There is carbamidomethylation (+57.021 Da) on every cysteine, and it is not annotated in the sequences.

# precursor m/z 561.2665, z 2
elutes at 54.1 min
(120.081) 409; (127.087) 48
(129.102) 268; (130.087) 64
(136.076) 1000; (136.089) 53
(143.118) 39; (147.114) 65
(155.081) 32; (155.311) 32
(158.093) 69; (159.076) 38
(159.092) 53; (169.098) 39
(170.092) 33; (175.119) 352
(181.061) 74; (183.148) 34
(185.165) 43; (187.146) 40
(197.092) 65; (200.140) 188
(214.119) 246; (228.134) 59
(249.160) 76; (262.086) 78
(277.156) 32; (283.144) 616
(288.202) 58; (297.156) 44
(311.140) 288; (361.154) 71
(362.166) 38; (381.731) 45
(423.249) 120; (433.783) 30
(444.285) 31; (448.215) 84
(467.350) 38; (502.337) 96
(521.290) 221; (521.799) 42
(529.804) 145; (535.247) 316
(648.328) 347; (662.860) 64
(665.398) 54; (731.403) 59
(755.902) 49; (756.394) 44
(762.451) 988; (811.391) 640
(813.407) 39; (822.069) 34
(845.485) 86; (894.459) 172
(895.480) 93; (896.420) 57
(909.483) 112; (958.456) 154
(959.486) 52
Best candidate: YFYLSGTDR, probability 99%
Modified residues: none | Formula: C52H72N12O16 | Precursor error: -0.4 ppm | Share of listed intensity explained: 50% | Bonds covered: 6 of 8 | Precursor neutral mass: 1120.518 Da | Order not shown by the fragments: G6-D8
Fragment matches:
(120.081) 409 (Imm-F); (127.087) 48 (unknown)
(129.102) 268 (unknown); (130.087) 64 (unknown)
(136.076) 1000 (Imm-Y); (136.089) 53 (unknown)
(143.118) 39 (unknown); (147.114) 65 (unknown)
(155.081) 32 (unknown); (155.311) 32 (unknown)
(158.093) 69 (y1-NH3+); (159.076) 38 (int. GT)
(159.092) 53 (unknown); (169.098) 39 (unknown)
(170.092) 33 (unknown); (175.119) 352 (y1+)
(181.061) 74 (unknown); (183.148) 34 (unknown)
(185.165) 43 (unknown); (187.146) 40 (unknown)
(197.092) 65 (unknown); (200.140) 188 (unknown)
(214.119) 246 (unknown); (228.134) 59 (unknown)
(249.160) 76 (int. YL-CO); (262.086) 78 (unknown)
(277.156) 32 (int. YL); (283.144) 616 (a2+)
(288.202) 58 (unknown); (297.156) 44 (unknown)
(311.140) 288 (b2+); (361.154) 71 (unknown)
(362.166) 38 (unknown); (381.731) 45 (unknown)
(423.249) 120 (unknown); (433.783) 30 (unknown)
(444.285) 31 (unknown); (448.215) 84 (y4+)
(467.350) 38 (unknown); (502.337) 96 (unknown)
(521.290) 221 (unknown); (521.799) 42 (unknown)
(529.804) 145 (unknown); (535.247) 316 (y5+)
(648.328) 347 (y6+); (662.860) 64 (unknown)
(665.398) 54 (unknown); (731.403) 59 (unknown)
(755.902) 49 (unknown); (756.394) 44 (unknown)
(762.451) 988 (unknown); (811.391) 640 (y7+)
(813.407) 39 (unknown); (822.069) 34 (unknown)
(845.485) 86 (unknown); (894.459) 172 (unknown)
(895.480) 93 (unknown); (896.420) 57 (unknown)
(909.483) 112 (unknown); (958.456) 154 (y8+)
(959.486) 52 (unknown)

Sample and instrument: The protein sample was treated with trypsin for digestion. These spectra were measured on Q Exactive HF.